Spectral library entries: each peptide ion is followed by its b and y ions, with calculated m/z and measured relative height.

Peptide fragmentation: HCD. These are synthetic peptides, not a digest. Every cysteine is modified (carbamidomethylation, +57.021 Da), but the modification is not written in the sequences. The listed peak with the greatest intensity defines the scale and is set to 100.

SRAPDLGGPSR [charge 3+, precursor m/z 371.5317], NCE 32
158.092 2 b3++
175.119 11 y1
180.106 23 y3++
208.616 4 y4++
244.140 8 b2
262.151 15 y2
264.132 2 b5++
315.178 15 b3
359.204 23 y3
416.225 23 y4
473.247 69 y5
527.257 100 b5
586.331 4 y6
640.341 3 b6
697.363 2 b7

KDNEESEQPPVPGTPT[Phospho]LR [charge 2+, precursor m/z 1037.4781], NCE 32
175.119 26 y1
244.129 6 b2
288.203 30 y2
469.217 4 y3
487.215 9 b4
566.270 14 y4
616.257 16 b5
703.289 9 b6
803.373 11 b15++
821.392 80 y7
832.332 28 b7
960.391 100 b8
1057.443 10 b9
1114.566 60 y10
1253.564 63 b11
1508.686 4 b14

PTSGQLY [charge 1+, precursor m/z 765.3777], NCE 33
182.081 26 y1
199.108 35 b2
286.140 20 b3
295.165 29 y2
343.161 20 b4
471.220 100 b5
567.277 8 y5
584.304 47 b6

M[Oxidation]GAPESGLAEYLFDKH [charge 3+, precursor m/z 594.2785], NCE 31
156.077 58 y1
205.064 93 b2
273.637 1 y4++
276.101 67 b3
284.172 19 y2
330.179 3 y5++
399.199 13 y3
411.711 11 y6++
476.232 5 y7++
502.197 2 b5
511.751 10 y8++
546.267 28 y4
568.293 1 y9++
596.803 3 y10++
640.320 14 y11++
646.250 14 b7
659.351 21 y5
704.841 7 y12++
753.367 100 y13++
759.334 8 b8
788.886 6 y14++
813.379 1 b15++
817.396 5 y15++
822.414 26 y6
830.371 4 b9
951.457 14 y7
959.414 5 b10
1022.494 19 y8
1135.578 2 y9
1192.600 4 y10
1279.632 10 y11
1408.674 2 y12

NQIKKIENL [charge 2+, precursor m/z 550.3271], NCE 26
243.109 100 b2
246.145 40 y2
356.193 40 b3
484.780 40 b8++
744.461 60 y6
854.509 20 b7
857.545 60 y7

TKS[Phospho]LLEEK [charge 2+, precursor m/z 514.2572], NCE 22
147.113 25 y1
230.150 69 b2
276.155 83 y2
405.198 26 y3
463.733 28 y7++
518.282 24 y4
623.316 18 b5
631.366 16 y5
752.359 37 b6
798.365 100 y6
881.402 14 b7

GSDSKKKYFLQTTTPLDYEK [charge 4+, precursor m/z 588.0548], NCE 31
145.061 8 b2
147.113 17 y1
260.088 3 b3
276.155 8 y2
347.120 4 b4
366.206 5 b7++
382.695 100 y6++
428.231 3 b11+++
433.219 6 y7++
439.219 21 y3
447.738 4 b8++
521.272 4 b9++
554.246 45 y4
577.814 13 b10++
603.310 4 b6
625.668 2 y15+++
641.843 23 b11++
667.330 34 y5
692.367 20 b12++
731.405 3 b7
742.891 16 b13++
764.383 99 y6
793.415 16 b14++
865.430 15 y7
894.468 2 b8
966.478 3 y8
1041.536 2 b9
1154.620 1 b10

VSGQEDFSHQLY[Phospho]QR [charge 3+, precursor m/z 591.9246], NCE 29
175.119 6 y1
187.108 15 b2
303.178 1 y2
462.708 4 y6++
506.224 4 y7++
546.207 6 y3
579.758 7 y8++
637.272 13 y9++
659.291 8 y4
701.793 20 y10++
787.350 2 y5
794.333 80 y12++
837.849 100 y13++
924.409 6 y6
1011.441 5 y7
1158.509 2 y8
1273.536 4 y9

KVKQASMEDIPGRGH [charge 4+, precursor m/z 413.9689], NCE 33
156.077 44 y1
213.098 3 y2
228.171 5 b2
262.140 65 y5++
318.682 5 y6++
321.700 1 b6++
356.266 3 b3
369.199 3 y3
387.221 7 b7++
426.221 19 y4
440.717 2 y8++
451.742 2 b8++
484.324 1 b4
509.255 11 b9++
523.274 100 y5
555.361 1 b5
636.358 5 y6
642.393 2 b6
751.385 3 y7
880.427 2 y8
1017.503 1 b9

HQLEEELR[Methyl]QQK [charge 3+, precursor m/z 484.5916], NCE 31
147.113 86 y1
266.125 84 b2
343.719 66 y5++
379.209 37 b3
408.240 13 y6++
472.762 13 y7++
508.251 55 b4
525.272 22 b8++
537.283 25 y8++
573.347 9 y4
589.302 42 b9++
593.825 100 y9++
637.294 31 b5
653.331 47 b10++
657.854 62 y10++
686.431 28 y5
766.337 39 b6
815.473 13 y6
944.516 23 y7
1073.559 24 y8

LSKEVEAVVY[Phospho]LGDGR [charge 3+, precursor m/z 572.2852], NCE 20
175.119 3 y1
201.123 4 b2
232.140 12 y2
347.167 13 y3
379.208 6 b7++
380.655 6 y6++
404.189 65 y4
428.742 30 b8++
430.189 100 y7++
478.277 12 b9++
479.723 22 y8++
517.273 40 y5
599.791 56 b10++
686.372 6 b6
757.409 37 b7
760.303 77 y6
801.382 6 y14++
856.477 71 b8
859.371 49 y7
955.546 17 b9
1198.576 6 b10

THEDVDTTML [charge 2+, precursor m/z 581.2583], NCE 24
132.102 22 y1
239.114 2 b2
263.142 43 y2
364.190 5 y3
399.667 2 b7++
450.191 6 b8++
515.711 3 b9++
582.252 9 b5
697.279 9 b6
798.326 16 b7
899.374 100 b8
1030.415 29 b9

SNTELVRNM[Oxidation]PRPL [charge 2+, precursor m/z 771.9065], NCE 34
202.082 50 b2
229.155 100 y2
303.130 25 b3
432.173 38 b4
482.309 62 y4
545.257 25 b5
556.324 12 y9++
657.833 50 b11++
743.387 25 y6
800.426 12 b7
914.469 12 b8